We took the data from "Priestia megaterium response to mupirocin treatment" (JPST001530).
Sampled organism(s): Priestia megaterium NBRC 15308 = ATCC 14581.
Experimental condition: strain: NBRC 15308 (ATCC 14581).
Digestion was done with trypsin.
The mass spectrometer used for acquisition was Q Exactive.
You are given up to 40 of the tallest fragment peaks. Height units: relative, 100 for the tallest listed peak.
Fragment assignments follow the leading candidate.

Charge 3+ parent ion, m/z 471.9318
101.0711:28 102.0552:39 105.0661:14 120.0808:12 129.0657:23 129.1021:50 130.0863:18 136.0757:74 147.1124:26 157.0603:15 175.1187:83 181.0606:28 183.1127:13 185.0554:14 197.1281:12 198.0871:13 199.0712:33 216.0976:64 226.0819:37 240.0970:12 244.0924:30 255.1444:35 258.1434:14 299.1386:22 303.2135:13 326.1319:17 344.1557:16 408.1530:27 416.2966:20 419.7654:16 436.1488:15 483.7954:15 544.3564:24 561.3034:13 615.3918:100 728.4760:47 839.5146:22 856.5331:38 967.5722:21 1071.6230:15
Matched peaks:
ion	m/z
y1 +R	175.1187
y2 +K	303.2135
y3 +L	416.2966
y4 +Q	544.3564
y5 +A	615.3918
y6 +I	728.4760
y7 +Q	856.5331
y9 +SQ	1071.6230
b2 +NE	244.0924
y7-NH3	839.5146
y8-NH3	967.5722
b2-H2O	226.0819
b3-NH3	326.1319
a2	216.0976
internal-SQQ	344.1557
immonium Q	101.0711
immonium E	102.0552
What it could be:
1. NEVSQQIAQLKR, 99%
Modified residues: none
Elemental formula: C59H104N20O20
Monoisotopic mass: 1412.7736 Da
Error: -0.0 ppm
Share of listed intensity explained: 54%
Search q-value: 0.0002
Measured neutral mass: 1412.774 Da
Order taken from the database: N1-E2, S4-Q5